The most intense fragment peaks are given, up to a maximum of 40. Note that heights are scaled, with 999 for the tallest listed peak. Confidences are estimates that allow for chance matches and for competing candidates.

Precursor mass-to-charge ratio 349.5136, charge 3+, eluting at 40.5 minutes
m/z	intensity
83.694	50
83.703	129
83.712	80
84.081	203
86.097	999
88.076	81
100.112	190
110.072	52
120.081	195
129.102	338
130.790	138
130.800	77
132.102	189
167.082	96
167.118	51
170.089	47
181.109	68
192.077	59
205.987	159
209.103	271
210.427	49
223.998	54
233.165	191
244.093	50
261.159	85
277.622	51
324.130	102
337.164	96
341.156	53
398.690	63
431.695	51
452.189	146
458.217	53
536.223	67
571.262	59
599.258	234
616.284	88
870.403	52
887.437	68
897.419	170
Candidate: AHDQFKSTL (0.99)
Precursor mass error: -0.3 ppm; Intensity explained: 54%; Backbone bonds with an ion: 5 of 8; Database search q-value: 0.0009; Species: Homo sapiens; Precursor neutral mass: 1045.519 Da
Annotated peaks:
  84.081 imm K-NH3
  86.097 imm L/I
  110.072 imm H
  120.081 imm F
  132.102 y1
  181.109 a2
  209.103 b2
  244.093 int. DQ
  324.130 b3
  398.690 b7-H2O++
  452.189 b4
  458.217 b8++
  571.262 a5
  599.258 b5
  897.419 b8-H2O

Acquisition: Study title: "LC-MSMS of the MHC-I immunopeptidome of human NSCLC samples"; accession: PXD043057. Source species: Homo sapiens. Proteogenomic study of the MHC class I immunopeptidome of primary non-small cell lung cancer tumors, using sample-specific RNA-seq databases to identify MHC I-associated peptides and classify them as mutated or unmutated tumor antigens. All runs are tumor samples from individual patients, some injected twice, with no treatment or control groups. Conditions of this sample: material: lung tumor tissue; clinical group: non-small cell lung carcinoma; extract: MHC class I immunoprecipitation (W6/32), eluted peptides. Protease: none. MS/MS acquired on orbitrap.